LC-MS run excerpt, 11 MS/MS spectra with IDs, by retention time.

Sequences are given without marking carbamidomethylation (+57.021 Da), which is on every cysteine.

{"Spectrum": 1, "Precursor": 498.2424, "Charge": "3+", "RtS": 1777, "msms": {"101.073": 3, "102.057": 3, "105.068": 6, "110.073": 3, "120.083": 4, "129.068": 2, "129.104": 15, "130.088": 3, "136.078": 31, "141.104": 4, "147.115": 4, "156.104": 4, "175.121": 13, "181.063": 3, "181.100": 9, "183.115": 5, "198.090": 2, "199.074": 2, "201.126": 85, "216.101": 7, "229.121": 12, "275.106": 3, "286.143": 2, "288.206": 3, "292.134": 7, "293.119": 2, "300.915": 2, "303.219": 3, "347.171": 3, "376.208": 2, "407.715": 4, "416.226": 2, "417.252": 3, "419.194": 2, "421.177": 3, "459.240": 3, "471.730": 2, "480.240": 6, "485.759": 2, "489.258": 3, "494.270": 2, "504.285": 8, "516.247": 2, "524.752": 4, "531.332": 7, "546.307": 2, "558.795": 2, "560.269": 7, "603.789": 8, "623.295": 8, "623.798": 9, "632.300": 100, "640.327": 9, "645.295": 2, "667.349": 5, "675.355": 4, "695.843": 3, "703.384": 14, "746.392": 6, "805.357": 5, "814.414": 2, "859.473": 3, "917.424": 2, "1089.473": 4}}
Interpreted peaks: Imm-E (102.057), y1 (175.121), internal GSA-H2O (198.090), a2 (201.126), internal GSA (216.101), b2 (229.121), b3 (286.143), y3 (347.171), y9 2+ (524.752), y10 2+ (560.269), y11 2+ (603.789), y12-H2O 2+ (623.295), y12-H2O 2+ iso1 (623.798), y12 2+ (632.300), y7 (805.357)
ID: DIGSASRPMTEGDR at M+1 - 0.99
Backbone bonds with an ion: 7 of 13 | Order taken from the database: D1-I2, S6-R7, P8-E11, G12-D13

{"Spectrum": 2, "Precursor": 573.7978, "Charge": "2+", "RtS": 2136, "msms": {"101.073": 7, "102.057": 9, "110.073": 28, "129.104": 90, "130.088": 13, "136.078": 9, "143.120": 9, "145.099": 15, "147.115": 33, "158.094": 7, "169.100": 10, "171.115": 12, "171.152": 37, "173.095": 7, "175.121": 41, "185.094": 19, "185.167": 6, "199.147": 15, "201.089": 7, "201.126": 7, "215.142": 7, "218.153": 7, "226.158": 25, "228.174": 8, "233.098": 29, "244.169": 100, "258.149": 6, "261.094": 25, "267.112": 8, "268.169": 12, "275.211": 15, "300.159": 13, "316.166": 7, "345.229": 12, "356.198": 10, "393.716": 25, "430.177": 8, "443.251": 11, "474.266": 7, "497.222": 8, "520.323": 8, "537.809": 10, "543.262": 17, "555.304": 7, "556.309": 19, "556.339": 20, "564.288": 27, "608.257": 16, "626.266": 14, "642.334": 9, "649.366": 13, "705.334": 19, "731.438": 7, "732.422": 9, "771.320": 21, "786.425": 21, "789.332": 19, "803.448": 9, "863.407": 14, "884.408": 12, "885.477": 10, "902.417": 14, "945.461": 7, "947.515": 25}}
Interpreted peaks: a1 (102.057), Imm-H (110.073), y1-H2O (129.104), y1-NH3 (130.088), Imm-Y (136.078), y1 (147.115), y2-H2O (226.158), a2 (233.098), y2 (244.169), b2 (261.094), internal HE (267.112), y6 2+ (393.716), internal HEY (430.177), y7 2+ (443.251), b4 (497.222), y4 (520.323), internal HEYL (543.262), precursor-H2O 2+ (564.288), b5-H2O (608.257), b5 (626.266), y5 (649.366), b6-H2O (771.320), y6 (786.425), b6 (789.332), b7-H2O (884.408), b7 (902.417)
ID: EMVHEYLPK at M+1 - 0.99
Backbone bonds with an ion: 7 of 8 | Order taken from the database: E1-M2

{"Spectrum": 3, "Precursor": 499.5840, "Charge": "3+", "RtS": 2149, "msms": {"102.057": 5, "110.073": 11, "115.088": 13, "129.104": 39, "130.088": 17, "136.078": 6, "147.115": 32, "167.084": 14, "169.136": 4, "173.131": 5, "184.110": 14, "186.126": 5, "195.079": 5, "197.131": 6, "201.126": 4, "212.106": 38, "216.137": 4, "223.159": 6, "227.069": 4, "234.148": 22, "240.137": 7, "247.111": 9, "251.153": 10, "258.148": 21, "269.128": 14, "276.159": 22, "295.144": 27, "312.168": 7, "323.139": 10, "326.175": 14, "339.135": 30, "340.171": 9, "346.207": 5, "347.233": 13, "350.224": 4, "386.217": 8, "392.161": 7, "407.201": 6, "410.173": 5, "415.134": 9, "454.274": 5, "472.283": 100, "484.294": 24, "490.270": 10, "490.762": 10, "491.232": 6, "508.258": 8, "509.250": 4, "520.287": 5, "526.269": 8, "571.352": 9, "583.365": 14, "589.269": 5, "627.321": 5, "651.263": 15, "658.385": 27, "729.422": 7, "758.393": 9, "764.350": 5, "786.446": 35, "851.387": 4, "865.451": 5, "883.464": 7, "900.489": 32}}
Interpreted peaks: a1 (102.057), y1-H2O (129.104), y1-NH3 (130.088), Imm-Y (136.078), y1 (147.115), y2-H2O (258.148), y2 (276.159), y3 (407.201), y4 (520.287), b5-H2O (589.269)
ID: EYGKEVDGPLMEK at M+2 - 0.90
Backbone bonds with an ion: 4 of 12 | Order taken from the database: E1-P9

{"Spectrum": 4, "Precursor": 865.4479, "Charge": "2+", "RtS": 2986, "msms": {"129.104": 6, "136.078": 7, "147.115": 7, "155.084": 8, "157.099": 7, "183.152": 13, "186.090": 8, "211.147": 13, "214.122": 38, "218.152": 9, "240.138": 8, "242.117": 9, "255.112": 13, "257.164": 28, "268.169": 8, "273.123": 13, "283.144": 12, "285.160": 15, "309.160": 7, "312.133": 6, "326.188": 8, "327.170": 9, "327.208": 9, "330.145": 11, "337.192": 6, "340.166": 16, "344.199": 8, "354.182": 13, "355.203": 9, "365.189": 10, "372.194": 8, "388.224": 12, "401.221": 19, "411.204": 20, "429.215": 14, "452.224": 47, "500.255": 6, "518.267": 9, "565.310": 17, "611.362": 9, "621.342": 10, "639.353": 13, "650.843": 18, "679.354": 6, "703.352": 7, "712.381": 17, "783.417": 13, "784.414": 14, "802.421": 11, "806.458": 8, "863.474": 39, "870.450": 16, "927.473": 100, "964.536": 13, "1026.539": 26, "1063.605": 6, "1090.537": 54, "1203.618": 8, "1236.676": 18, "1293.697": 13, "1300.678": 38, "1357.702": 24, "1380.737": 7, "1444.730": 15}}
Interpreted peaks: a2 (129.104), Imm-Y (136.078), y1 (147.115), internal GP (155.084), b2 (157.099), internal PL-CO (183.152), internal GGA (186.090), internal PL (211.147), b3 (214.122), y2 (218.152), internal SGP (242.117), a4 (257.164), internal GPL (268.169), internal GGAS (273.123), b4 (285.160), a5 (344.199), b5-H2O (354.182), internal SGPL (355.203), y3 (365.189), b5 (372.194), y4-CH4SO (388.224), a6 (401.221), b6-H2O (411.204), b6 (429.215), y4 (452.224), internal PLYGS (518.267), y5 (565.310), a8 (611.362), b8-H2O (621.342), b8 (639.353), y12 2+ (650.843), y13 2+ (679.354), y6 (712.381), y7 (783.417), b9-H2O (784.414), b9 (802.421), y9-CH4SO (863.474), y8 (870.450), y9 (927.473), y10-CH4SO (1026.539), y10 (1090.537), y11 (1203.618), y12-CH4SO (1236.676), y13-CH4SO (1293.697), y12 (1300.678), y13 (1357.702), y14-CH4SO (1380.737), y14 (1444.730)
ID: VGGASGPLYGSAFISM[Oxidation]AK at M+1 - 0.99
Backbone bonds with an ion: 16 of 17 | Order taken from the database: V1-G2

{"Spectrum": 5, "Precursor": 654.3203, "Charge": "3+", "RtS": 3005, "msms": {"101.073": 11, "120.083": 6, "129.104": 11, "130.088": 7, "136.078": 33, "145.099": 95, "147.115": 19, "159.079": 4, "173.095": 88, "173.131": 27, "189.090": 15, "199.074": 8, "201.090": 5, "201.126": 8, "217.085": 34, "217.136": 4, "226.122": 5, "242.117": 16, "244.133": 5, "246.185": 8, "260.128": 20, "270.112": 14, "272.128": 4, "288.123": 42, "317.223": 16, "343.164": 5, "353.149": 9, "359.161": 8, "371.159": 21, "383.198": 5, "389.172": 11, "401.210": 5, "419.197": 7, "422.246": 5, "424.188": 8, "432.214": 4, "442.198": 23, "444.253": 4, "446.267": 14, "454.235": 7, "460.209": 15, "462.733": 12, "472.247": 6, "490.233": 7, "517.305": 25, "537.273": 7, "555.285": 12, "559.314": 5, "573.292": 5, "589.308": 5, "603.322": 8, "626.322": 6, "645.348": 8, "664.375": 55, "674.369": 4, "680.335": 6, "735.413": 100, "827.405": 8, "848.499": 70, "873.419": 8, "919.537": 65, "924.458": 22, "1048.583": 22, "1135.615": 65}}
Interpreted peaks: Imm-Q (101.073), Imm-F (120.083), y1-H2O (129.104), y1-NH3 (130.088), Imm-Y (136.078), y1 (147.115), a2 (173.131), b2 (201.126), y3 (422.246), b4 (444.253), y7 2+ (462.733), y5 (680.335), y6 (827.405), b7 (873.419), y7 (924.458)
ID: TVDKWENYPFEEFQK at M+1 - 0.90
Backbone bonds with an ion: 8 of 14 | Order taken from the database: T1-V2, D3-K4, W5-N7, F13-Q14

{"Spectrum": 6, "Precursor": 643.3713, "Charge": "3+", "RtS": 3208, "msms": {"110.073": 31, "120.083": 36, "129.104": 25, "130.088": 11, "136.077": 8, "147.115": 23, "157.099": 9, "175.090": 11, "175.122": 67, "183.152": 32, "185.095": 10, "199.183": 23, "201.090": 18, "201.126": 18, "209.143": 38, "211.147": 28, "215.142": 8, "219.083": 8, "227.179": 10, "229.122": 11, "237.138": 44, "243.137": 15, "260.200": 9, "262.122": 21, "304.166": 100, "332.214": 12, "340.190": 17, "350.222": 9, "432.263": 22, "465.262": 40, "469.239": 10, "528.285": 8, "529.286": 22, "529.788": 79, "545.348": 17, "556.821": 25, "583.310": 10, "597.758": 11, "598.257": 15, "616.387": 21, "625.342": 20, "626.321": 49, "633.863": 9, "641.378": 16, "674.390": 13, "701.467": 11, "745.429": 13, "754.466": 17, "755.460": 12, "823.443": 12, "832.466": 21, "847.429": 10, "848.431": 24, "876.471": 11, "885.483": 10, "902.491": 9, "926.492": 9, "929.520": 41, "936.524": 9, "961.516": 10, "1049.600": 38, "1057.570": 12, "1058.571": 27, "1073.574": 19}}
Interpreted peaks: y1 (175.122), y4 (432.263), y9 2+ (465.262), b5 (528.285), b5 iso1 (529.286), y5 (545.348), y6 (616.387), b6 (641.378), y7 (745.429), y8 (832.466), y9 (929.520), y11 (1073.574)
ID: GNKIDILVGSPSEALSLGR at M+2 - 0.99
Backbone bonds with an ion: 10 of 18 | Order taken from the database: G1-D5, L7-V8, G9-S10, S16-G18

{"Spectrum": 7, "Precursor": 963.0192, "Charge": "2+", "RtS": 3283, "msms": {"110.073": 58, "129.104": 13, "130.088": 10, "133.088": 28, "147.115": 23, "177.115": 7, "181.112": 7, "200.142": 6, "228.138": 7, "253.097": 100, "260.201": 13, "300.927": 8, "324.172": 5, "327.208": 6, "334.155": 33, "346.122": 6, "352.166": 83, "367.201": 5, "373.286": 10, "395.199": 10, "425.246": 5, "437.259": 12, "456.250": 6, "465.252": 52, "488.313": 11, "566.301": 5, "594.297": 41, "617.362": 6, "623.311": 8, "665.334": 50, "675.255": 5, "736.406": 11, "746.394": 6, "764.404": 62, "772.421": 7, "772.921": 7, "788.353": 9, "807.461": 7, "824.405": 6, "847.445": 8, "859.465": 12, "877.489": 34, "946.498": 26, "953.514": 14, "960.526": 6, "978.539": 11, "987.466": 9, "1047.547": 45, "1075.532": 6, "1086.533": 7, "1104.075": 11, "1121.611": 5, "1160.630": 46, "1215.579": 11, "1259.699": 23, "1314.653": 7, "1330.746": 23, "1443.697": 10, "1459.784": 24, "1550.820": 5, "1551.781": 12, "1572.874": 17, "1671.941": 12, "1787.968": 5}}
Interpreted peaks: Imm-H (110.073), y1-H2O (129.104), y1-NH3 (130.088), y1 (147.115), b2 (253.097), y2 (260.201), a3 (324.172), b3-H2O (334.155), b3 (352.166), y3 (373.286), a4 (437.259), b4 (465.252), y4 (488.313), a5 (566.301), b5 (594.297), y5 (617.362), b6 (665.334), a7 (736.406), b7-H2O (746.394), b7 (764.404), b15-NH3 2+ (824.405), y7 (859.465), b8 (877.489), y8 (946.498), precursor-H2O 2+ (953.514), b9-H2O (960.526), b9 (978.539), y9 (1047.547), y10 (1160.630), y11 (1259.699), y12 (1330.746), y13 (1459.784), y14 (1572.874), y15 (1671.941)
ID: HDVIEAVLTSNQEDLIK at M+1 - 0.99
Backbone bonds with an ion: 14 of 16 | Order taken from the database: H1-D2, N11-Q12

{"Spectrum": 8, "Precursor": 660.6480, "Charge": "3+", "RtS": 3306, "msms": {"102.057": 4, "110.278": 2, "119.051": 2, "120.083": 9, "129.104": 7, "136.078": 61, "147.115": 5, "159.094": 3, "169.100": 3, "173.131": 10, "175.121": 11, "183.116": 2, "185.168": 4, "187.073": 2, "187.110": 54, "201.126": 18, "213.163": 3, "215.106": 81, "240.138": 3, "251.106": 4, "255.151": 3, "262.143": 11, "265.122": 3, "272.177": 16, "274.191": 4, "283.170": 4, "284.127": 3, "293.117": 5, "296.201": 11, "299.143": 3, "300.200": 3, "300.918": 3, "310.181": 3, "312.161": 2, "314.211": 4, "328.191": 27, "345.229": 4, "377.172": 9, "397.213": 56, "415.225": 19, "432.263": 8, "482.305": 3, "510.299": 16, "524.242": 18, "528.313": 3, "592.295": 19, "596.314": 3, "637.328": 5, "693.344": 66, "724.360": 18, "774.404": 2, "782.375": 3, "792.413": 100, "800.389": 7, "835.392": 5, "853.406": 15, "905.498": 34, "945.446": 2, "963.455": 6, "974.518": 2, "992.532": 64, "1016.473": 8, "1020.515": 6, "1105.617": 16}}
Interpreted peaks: a1 (102.057), Imm-F (120.083), y1-H2O (129.104), Imm-Y (136.078), y1 (147.115), b2-H2O (240.138), y2 (262.143), y3 (377.172), y4 (524.242), b5-H2O (596.314), y5 (637.328), y6 (724.360), b7-H2O (782.375), b7 (800.389), y7-H2O (835.392), y7 (853.406), b8-H2O (945.446), b8 (963.455), y8 (1016.473)
ID: EKENIADYYESIFDDK at M+1 - 0.99
Backbone bonds with an ion: 9 of 15 | Order taken from the database: E1-D7

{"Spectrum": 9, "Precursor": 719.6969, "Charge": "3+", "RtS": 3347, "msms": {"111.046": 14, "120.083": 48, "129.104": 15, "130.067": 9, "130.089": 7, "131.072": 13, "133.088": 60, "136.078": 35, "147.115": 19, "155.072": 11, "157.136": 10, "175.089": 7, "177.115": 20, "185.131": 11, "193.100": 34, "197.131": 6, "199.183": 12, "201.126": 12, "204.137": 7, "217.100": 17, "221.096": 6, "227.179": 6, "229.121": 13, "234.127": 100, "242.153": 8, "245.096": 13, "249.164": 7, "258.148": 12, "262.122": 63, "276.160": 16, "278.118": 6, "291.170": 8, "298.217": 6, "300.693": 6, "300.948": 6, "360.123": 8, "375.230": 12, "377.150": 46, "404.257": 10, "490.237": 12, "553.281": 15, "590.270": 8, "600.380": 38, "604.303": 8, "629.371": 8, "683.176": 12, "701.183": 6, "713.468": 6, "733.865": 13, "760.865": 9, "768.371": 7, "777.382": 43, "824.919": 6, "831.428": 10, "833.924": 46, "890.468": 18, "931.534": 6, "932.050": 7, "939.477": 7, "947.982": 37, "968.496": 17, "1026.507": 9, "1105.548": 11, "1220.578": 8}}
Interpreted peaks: Imm-F (120.083), y1-H2O (129.104), y1-NH3 (130.089), y1 (147.115), internal II-CO (199.183), internal IS (201.126), internal II (227.179), internal DI (229.121), a2 (234.127), b2-NH3 (245.096), y2-H2O (258.148), b2 (262.122), y2 (276.160), b3-NH3 (360.123), y3 (375.230), b3 (377.150), b4 (490.237), y9 2+ (553.281), y5 (604.303), y12 2+ (733.865), y13 2+ (777.382), y14-H2O 2+ (824.919), y7 (831.428), y14 2+ (833.924), y15 2+ (890.468), y16-NH3 2+ (939.477), y16 2+ (947.982), y8 (968.496), y9 (1105.548), y10 (1220.578)
ID: NFDIISFVDHHNINDVEK at M+1 - 0.99
Backbone bonds with an ion: 13 of 17 | Order taken from the database: N1-F2, F7-V8, N12-I13, N14-D15

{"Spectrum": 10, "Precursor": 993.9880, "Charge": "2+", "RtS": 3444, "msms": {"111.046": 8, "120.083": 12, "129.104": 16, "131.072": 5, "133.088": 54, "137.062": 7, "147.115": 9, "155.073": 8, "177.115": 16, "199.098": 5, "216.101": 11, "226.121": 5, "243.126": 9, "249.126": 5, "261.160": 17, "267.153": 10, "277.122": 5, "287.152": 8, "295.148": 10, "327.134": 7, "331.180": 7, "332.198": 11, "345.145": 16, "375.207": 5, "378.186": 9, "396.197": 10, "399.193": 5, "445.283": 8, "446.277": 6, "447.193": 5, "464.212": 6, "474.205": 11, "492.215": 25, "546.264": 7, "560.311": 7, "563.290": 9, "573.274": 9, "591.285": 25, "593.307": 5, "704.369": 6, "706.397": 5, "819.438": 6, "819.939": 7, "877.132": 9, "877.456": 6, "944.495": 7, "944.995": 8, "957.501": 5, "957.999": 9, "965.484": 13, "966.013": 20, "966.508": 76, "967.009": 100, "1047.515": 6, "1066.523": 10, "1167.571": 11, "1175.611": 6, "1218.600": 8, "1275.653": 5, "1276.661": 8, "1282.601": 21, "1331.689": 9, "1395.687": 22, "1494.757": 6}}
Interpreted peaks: Imm-F (120.083), y1-H2O (129.104), y1 (147.115), b3 (216.101), b4-H2O (327.134), b4 (345.145), b5-H2O (474.205), b5 (492.215), a6 (563.290), b6-H2O (573.274), b6 (591.285), y5 (593.307), b7 (704.369), y10 (1066.523), y11 (1167.571), y12-CH4SO (1218.600), y12 (1282.601), y13-CH4SO (1331.689), y13 (1395.687), y14 (1494.757)
ID: SGAEFVIDTTGSDLM[Oxidation]DALK at M+1 - 0.99
Backbone bonds with an ion: 9 of 18 | Order taken from the database: S1-A3, T10-L14, M15-L18

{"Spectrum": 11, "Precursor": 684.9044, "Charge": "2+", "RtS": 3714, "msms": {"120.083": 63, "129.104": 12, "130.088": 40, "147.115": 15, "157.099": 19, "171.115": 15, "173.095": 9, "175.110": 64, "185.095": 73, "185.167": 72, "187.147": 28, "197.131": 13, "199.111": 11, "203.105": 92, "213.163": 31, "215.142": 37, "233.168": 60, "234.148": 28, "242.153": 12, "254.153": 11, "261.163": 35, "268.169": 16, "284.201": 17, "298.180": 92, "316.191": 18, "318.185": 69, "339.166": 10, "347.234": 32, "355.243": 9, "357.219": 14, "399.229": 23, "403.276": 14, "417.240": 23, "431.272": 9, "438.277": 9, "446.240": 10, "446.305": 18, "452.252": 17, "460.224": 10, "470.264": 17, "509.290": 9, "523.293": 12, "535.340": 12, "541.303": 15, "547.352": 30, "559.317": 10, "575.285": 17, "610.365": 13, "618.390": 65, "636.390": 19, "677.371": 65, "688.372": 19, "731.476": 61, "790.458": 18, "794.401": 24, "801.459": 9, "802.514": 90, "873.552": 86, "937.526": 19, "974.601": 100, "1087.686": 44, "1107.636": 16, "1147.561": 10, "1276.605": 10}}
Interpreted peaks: Imm-F (120.083), y1-H2O (129.104), y1-NH3 (130.088), y1 (147.115), a2 (233.168), b2 (261.163), internal LGL (284.201), b3 (318.185), a4 (403.276), b4 (431.272), internal PAYQ (460.224), y6 (677.371), y7 (790.458), y8 (937.526), y10 (1107.636)
ID: FLGLFLPAYQAK at M+1 - 0.99
Backbone bonds with an ion: 6 of 11 | Order taken from the database: F1-L2, P7-A11

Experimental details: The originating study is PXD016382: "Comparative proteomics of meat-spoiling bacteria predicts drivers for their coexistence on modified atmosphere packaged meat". Sample conditions: material: bacterial cells; medium: meat simulation medium; time: exponential growth phase. The protease used was trypsin. Acquisition: HCD on Q Exactive HF-X.